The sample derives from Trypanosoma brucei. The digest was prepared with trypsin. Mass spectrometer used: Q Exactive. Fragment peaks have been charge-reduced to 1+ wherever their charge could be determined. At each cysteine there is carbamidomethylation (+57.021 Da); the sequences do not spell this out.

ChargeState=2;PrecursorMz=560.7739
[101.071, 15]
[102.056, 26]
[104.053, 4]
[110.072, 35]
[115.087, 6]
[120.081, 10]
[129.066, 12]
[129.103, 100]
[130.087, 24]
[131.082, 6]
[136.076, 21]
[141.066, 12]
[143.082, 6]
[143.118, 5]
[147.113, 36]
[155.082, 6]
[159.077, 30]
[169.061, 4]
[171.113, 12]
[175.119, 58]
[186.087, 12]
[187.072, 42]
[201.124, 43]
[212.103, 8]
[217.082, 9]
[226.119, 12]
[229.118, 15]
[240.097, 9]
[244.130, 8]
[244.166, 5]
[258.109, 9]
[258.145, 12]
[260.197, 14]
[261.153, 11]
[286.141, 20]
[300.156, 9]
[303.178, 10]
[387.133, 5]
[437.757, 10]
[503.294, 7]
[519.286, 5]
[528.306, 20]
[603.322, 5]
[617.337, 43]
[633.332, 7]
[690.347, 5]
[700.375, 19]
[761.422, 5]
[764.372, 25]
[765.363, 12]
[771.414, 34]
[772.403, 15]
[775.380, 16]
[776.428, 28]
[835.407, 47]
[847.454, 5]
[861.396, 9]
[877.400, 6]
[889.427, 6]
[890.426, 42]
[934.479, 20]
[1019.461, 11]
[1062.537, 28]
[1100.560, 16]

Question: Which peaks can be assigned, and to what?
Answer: 175.119 [y1], 303.178 [y2], 503.294 [y4], 617.337 [y5], 764.372 [y6], 835.407 [y7], 934.479 [y8], 187.072 [b2], 286.141 [b3], 700.375 [y6-CH4SO], 771.414 [y7-CH4SO], 169.061 [b2-H2O], 159.077 [a2], 258.145 [a3], 300.156 [internal EVA], 101.071 [immonium Q], 102.056 [immonium E], 104.053 [immonium M]

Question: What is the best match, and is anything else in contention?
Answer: GEVAM[Oxidation]NSIQR (very high)